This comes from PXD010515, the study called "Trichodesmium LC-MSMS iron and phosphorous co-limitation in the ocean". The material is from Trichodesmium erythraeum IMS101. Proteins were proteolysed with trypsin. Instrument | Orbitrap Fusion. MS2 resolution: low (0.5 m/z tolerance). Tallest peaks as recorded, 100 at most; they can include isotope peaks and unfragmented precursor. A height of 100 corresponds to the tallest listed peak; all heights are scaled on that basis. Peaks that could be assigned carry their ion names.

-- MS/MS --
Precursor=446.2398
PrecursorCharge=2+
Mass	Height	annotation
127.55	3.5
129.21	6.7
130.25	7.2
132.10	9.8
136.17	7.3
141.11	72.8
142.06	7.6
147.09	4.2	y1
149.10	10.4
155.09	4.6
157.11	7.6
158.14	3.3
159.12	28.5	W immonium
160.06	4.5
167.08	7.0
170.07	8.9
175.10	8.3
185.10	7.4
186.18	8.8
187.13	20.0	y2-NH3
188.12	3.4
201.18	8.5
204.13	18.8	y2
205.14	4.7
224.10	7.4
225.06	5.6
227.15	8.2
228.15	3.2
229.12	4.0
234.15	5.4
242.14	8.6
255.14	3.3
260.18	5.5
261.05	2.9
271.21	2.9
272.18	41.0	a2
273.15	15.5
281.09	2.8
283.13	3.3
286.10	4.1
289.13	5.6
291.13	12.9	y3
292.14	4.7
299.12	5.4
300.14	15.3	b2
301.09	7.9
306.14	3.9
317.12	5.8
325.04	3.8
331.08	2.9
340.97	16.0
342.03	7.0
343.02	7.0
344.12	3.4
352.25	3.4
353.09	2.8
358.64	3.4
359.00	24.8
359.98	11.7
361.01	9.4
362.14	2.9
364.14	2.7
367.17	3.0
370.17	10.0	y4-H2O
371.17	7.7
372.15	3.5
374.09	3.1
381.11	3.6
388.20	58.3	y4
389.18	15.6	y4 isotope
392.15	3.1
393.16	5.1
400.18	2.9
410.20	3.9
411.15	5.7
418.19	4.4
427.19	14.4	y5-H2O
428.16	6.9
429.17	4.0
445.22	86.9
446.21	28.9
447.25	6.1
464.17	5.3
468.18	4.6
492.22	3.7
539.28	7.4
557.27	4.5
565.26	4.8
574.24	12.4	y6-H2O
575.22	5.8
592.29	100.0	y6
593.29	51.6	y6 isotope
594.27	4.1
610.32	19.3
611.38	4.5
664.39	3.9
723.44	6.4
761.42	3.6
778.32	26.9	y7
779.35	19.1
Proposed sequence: IWFGPSGK (99%)
Molecular formula: C44H62N10O10
Calculated mass: 890.4650 Da
Share of listed intensity explained: 38%
Bonds covered: 6 of 7
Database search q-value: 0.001